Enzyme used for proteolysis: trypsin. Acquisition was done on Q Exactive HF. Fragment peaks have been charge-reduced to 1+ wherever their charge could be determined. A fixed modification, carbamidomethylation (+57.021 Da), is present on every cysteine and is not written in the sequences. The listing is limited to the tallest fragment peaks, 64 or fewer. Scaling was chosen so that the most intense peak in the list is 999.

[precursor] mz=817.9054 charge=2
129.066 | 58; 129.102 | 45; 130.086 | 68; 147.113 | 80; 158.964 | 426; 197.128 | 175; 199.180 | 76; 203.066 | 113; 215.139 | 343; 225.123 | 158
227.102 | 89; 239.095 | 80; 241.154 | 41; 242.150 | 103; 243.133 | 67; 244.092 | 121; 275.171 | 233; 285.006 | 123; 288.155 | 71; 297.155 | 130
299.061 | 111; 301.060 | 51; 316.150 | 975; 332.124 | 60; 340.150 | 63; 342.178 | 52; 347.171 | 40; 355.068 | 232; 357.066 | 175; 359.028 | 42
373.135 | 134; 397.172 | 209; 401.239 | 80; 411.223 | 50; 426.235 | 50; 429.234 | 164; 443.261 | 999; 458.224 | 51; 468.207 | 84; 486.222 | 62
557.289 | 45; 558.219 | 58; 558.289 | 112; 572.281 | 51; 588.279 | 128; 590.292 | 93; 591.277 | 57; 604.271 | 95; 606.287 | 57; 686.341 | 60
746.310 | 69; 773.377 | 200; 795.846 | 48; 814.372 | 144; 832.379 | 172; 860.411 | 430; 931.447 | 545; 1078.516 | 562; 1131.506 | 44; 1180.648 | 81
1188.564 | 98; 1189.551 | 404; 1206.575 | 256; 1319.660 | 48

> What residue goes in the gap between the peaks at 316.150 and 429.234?
A residue mass of 113.084, that of leucine or isoleucine (L/I), matches the observed gap of 113.084.

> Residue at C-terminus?
Lysine, i.e. K.

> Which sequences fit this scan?
SDLIQFASSQDPAQK (confident, 99%)

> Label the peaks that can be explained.
129.10 y1-18; 130.09 y1-17; 147.11 y1; 203.07 b2; 242.15 internal IQ; 244.09 internal QD; 275.17 y2; 288.16 a3; 297.16 internal PAQ; 316.15 b3; 347.17 internal QFA; 401.24 a4; 411.22 b4-18; 426.24 y4-17; 429.23 b4; 443.26 y4; 557.29 b5; 558.29 y5; 686.34 y6; 773.38 y7; 860.41 y8; 931.45 y9; 1078.52 y10; 1188.56 y11-18; 1189.55 y11-17; 1206.58 y11; 1319.66 y12

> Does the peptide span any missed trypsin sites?
Zero.

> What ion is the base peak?
At m/z 443.261 the ion is y4, which denotes the last 4 residues (PAQK), charge 1+.